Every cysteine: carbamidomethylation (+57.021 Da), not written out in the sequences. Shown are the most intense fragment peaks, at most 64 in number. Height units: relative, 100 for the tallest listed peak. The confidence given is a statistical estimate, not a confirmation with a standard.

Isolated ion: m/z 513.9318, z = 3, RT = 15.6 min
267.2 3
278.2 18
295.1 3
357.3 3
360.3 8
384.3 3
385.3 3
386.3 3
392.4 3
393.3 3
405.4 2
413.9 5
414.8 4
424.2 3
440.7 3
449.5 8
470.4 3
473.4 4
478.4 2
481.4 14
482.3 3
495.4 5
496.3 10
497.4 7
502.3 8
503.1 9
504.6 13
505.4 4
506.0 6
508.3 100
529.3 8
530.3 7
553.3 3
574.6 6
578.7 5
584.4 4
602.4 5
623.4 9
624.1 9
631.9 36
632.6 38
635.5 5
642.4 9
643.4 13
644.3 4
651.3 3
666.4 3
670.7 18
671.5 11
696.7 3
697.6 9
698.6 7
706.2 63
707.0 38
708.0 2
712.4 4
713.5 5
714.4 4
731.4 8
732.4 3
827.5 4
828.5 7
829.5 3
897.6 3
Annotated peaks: [(278.2, "y2"), (384.3, "b4"), (393.3, "y3"), (495.4, "b5-18"), (496.3, "b5-17"), (508.3, "precursor-18^3"), (584.4, "b6"), (631.9, "b12^2"), (643.4, "y5"), (644.3, "y5+i"), (670.7, "y12^2"), (697.6, "b13^2 or y13-18^2"), (706.2, "y13^2"), (712.4, "b7"), (828.5, "y7"), (829.5, "y7+i"), (897.6, "b9")]
What it could be:
  KAALEAQNALHN(deam)MK	80%
  KAALEAQN(deam)ALHNMK	20%
Protein match: CUGBP Elav-like family member 1 (CELF1, Q92879); Position in protein: 70-83; Species: Homo sapiens; Measured neutral mass: 1538.774 Da

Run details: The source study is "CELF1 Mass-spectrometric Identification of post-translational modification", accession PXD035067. Species: Homo sapiens. Experimental condition: strain: MCF-10A; material: cells, GFP-CELF1 immunoprecipitate gel band; genotype: overexpression of GFP-tagged wild-type CELF1; extract: trypsin digest. Cleaved with trypsin. The mass spectrometer used was Orbitrap Fusion Lumos, with CID as the fragmentation method. The fragment scans are low resolution (about ±0.5 m/z).